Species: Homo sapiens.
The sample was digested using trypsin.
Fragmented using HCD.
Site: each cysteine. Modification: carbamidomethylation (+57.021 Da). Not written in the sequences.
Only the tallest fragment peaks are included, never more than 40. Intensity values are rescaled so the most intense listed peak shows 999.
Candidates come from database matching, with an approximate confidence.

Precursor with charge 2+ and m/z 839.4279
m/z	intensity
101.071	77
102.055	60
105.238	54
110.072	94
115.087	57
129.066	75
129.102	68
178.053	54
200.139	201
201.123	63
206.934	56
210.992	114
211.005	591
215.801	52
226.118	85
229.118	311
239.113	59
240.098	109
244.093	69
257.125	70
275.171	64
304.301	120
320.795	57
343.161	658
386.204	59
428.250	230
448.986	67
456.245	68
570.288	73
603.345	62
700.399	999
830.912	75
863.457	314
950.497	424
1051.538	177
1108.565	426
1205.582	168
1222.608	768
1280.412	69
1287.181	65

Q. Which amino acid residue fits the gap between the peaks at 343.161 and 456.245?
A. A difference of 113.084 is observed; it matches leucine or isoleucine (L/I), residue mass 113.084.

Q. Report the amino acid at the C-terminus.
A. K, lysine.

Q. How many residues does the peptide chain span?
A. Residue count: 15.

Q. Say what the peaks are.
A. y2+ +QK = 275.171 | y5+ +SLQ = 603.345 | y6+ +P = 700.399 | y7+ +Y = 863.457 | y8+ +S = 950.497 | y9+ +T = 1051.538 | y10+ +G = 1108.565 | y11+ +N = 1222.608 | b2+ +VE = 229.118 | b3+ +N = 343.161 | b4+ +I = 456.245 | b5+ +N = 570.288 | y1-H2O+ = 129.102 | y3-NH3+ = 386.204 | y11-NH3+ = 1205.582 | a2+ = 201.123 | a4+ = 428.250 | parent-NH3++ = 830.912 | internal EN = 244.093 | internal QQ = 257.125 | imm Q = 101.071 | imm E = 102.055

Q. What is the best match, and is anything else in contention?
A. VENINGTSYPSLQQK (high)

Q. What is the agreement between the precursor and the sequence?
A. Error +2.6 ppm vs. calculated m/z 839.4258.

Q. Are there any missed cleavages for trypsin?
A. Zero.

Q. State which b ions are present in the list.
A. b2, b3, b4 and b5.